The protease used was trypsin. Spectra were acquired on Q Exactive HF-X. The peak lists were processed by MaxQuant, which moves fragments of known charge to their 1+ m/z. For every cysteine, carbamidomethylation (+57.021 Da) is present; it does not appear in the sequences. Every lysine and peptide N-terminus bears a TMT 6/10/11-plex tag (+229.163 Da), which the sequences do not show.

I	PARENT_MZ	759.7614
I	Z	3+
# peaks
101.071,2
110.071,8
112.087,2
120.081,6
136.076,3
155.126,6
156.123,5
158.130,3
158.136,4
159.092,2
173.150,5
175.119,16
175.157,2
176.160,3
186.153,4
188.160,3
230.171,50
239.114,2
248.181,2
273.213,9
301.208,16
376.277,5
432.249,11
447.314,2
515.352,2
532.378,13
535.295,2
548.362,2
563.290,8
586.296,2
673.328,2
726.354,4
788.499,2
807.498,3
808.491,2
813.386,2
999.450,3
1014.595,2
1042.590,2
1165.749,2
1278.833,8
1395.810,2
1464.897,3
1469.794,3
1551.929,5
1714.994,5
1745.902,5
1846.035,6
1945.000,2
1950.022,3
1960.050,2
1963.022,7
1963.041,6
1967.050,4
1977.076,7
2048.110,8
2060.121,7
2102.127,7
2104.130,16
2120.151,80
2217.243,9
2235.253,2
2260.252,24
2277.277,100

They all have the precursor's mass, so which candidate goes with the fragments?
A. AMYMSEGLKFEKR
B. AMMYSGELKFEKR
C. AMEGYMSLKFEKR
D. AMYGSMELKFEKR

Pick B, AMMYSGELKFEKR. Count of matched b and y ions: 16 for A, 18 for B, 12 for C and 12 for D.

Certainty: confident
Peak assignments: 175.119 = y1, 532.378 = y2, 808.491 = y4, 1165.749 = y5, 1278.833 = y6, 1464.897 = y8, 1551.929 = y9, 1714.994 = y10, 1846.035 = y11, 1977.076 = y12, 301.208 = b1, 432.249 = b2, 563.290 = b3, 726.354 = b4, 813.386 = b5, 999.450 = b7, 1469.794 = b9, 1745.902 = b11, 515.352 = y2-NH3, 1960.050 = y12-NH3, 273.213 = a1, 535.295 = a3, 2277.277 = precursor, 112.087 = imm(R-NH3), 120.081 = imm(F), 136.076 = imm(Y), 230.171 = cleaved tag